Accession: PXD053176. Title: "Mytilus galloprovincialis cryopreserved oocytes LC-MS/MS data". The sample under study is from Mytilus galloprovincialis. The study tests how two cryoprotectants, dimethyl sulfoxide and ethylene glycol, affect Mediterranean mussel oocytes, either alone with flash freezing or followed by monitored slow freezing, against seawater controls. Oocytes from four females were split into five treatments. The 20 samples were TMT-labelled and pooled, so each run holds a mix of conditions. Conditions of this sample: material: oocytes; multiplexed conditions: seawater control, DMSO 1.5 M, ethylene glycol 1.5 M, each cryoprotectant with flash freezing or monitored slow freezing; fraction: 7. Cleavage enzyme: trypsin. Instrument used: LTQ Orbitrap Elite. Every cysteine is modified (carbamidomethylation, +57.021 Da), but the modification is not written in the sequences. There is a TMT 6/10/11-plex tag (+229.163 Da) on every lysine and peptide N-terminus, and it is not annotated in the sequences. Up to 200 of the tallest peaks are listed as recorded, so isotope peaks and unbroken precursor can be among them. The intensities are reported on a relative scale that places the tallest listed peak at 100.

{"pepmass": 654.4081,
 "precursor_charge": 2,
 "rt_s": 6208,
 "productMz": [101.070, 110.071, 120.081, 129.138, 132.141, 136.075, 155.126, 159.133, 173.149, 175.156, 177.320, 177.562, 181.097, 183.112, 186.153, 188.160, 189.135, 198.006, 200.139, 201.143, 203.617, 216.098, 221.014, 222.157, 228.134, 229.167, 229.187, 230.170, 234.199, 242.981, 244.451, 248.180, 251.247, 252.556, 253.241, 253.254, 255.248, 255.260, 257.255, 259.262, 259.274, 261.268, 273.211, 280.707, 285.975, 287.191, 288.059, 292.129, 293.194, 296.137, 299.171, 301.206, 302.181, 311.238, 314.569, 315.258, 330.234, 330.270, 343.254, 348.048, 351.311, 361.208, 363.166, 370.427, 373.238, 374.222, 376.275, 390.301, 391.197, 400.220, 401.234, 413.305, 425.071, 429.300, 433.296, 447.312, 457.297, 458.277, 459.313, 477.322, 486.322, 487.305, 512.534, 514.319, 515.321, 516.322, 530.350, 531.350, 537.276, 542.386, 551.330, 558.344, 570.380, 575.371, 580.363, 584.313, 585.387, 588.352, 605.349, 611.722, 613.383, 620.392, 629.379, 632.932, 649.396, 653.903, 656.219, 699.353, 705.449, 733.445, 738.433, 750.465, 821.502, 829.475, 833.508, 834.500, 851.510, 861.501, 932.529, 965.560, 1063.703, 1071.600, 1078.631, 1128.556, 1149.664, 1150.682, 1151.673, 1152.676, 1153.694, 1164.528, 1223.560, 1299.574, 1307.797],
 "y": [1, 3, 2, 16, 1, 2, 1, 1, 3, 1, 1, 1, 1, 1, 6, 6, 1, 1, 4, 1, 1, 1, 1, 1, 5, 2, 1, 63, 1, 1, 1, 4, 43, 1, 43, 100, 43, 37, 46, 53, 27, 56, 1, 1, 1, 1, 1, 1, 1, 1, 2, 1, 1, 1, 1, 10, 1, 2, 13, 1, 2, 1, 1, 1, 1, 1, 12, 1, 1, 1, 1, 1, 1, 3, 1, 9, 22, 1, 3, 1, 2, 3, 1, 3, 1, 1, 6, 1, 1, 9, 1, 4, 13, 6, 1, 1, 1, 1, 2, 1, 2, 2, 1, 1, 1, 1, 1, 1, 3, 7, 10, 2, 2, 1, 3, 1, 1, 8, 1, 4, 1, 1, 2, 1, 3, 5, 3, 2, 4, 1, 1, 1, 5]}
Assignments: y1 (376.275), y2 (447.312), y3 (575.371), y4 (738.433), y5 (851.510), y6 (965.560), b1 (343.254), b2 (457.297), b3 (570.380), b4 (733.445), b5 (861.501), y3-NH3 (558.344), y4-NH3++ (361.208), a1 (315.258), a2 (429.300), a3 (542.386), a4 (705.449), a5 (833.508), imm(Q) (101.070), imm(Y) (136.075), cleaved tag (230.170), reporter (129.138)
Interpretation: LNIYQAK
P(correct): 0.99
Other contenders: none in contention
Modifications: only the fixed ones
Molecular formula: C55[13C]8H104N12[15N]2O15
Theoretical neutral mass: 1306.8015 Da
Error: +0.1 ppm
Matched intensity: 27%
Cleavages seen: 6 of 6
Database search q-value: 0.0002
Source protein: Dynein heavy chain, axonemal (MGAL_10B085544, A0A8B6FT09)
Position in protein: 1375-1381
Organism: Mytilus galloprovincialis
Neutral mass: 1306.802 Da
Order not fixed by the main ion series: none